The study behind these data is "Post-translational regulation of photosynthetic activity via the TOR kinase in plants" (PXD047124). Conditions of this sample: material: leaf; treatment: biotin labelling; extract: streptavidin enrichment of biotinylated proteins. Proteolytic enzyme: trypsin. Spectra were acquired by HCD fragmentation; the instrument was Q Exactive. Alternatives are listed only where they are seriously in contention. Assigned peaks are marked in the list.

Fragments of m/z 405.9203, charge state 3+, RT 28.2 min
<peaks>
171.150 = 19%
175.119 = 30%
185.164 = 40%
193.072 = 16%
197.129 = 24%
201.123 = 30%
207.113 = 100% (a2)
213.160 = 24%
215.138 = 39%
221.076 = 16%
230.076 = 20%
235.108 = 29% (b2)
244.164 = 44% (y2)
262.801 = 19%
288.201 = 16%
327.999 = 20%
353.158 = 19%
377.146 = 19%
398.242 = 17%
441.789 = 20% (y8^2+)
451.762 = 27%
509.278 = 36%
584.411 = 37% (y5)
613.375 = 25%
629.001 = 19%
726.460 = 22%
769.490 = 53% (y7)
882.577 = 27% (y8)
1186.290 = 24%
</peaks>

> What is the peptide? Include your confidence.
AYVLGQLVKPK (prob. 0.99)